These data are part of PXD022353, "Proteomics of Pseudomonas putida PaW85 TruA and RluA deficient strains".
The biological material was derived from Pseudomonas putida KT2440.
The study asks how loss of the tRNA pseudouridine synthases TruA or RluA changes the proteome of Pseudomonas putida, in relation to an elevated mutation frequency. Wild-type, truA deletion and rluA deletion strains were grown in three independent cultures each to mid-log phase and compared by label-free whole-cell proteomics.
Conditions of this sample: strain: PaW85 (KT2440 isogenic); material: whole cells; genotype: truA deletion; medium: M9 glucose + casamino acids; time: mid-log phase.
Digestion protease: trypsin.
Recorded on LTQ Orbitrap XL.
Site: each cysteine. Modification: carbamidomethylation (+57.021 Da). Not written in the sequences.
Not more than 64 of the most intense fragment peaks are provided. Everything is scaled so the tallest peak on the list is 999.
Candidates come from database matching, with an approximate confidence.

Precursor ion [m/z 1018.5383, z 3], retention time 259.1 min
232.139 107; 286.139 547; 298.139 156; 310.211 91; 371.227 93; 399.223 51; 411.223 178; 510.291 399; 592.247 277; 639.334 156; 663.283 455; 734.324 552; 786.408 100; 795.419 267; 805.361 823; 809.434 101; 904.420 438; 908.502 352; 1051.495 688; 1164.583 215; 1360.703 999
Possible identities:
1. GIDIPEALVPLAIDEFPVLFVAAACAEGR | strong, 90%
Molecular formula: C140H221N33O41S; Calculated monoisotopic mass: 3052.5943 Da; Precursor error: -0.4 ppm; Matched intensity: 95%; Neutral mass: 3052.593 Da
Matched peaks: 232.139 (y2); 286.139 (b3); 298.139 (int PEA); 310.211 (int LVP); 371.227 (a4); 399.223 (b4); 411.223 (int IPEA); 510.291 (int PEALV); 592.247 (y5); 639.334 (int PLAIDE); 663.283 (y6); 734.324 (y7); 805.361 (y8); 809.434 (b8); 904.420 (y9); 908.502 (b9); 1051.495 (y10); 1164.583 (y11); 1360.703 (y13)